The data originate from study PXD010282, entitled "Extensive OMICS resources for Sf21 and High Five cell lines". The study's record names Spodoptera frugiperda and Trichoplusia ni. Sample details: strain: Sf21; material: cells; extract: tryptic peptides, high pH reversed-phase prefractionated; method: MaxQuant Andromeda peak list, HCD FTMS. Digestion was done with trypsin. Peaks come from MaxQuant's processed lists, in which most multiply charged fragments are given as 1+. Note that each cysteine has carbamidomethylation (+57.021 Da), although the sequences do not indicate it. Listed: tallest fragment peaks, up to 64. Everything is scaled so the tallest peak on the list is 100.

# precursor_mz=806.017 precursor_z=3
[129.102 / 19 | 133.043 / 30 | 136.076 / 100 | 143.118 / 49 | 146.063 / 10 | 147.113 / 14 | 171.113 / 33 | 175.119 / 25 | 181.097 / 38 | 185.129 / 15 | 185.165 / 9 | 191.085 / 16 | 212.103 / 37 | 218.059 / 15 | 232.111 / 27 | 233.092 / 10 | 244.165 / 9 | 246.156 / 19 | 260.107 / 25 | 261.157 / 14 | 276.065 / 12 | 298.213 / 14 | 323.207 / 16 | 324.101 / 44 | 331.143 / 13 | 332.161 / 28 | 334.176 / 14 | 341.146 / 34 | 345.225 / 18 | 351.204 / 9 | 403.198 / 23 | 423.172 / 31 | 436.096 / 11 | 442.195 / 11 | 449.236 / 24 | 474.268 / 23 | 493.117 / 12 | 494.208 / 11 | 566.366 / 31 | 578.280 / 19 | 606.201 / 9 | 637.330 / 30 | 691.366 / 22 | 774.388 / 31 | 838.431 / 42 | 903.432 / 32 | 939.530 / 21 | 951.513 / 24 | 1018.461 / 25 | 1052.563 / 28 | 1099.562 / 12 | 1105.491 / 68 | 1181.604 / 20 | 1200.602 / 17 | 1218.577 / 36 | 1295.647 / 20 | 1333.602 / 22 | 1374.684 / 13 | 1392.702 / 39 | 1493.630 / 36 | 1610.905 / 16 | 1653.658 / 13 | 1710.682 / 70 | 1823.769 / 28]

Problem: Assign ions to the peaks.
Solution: 175.119 -> y(1), 246.156 -> y(2), 345.225 -> y(3), 474.268 -> y(4), 637.330 -> y(5), 774.388 -> y(6), 903.432 -> y(7), 1018.461 -> y(8), 1105.491 -> y(9), 1218.577 -> y(10), 1333.602 -> y(11), 1493.630 -> y(12), 1653.658 -> y(13), 1710.682 -> y(14), 1823.769 -> y(15), 171.113 -> b(2), 334.176 -> b(3), 494.208 -> b(4), 143.118 -> a(2), 218.059 -> internal GC, 232.111 -> internal CV-CO, 260.107 -> internal CV, 276.065 -> internal CD, 324.101 -> internal YC, 331.143 -> internal IGC, 423.172 -> internal VYC, 436.096 -> internal CCD, 493.117 -> internal GCCD, 133.043 -> C(cam) immonium, 136.076 -> Y immonium

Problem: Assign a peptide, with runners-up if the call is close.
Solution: AVYCVIGCCDLSDEHYEVAR
P(correct): 0.99

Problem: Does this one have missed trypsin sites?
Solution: Zero.

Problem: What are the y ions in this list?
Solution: y1, y2, y3, y4, y5, y6, y7, y8, y9, y10, y11, y12, y13, y14 and y15.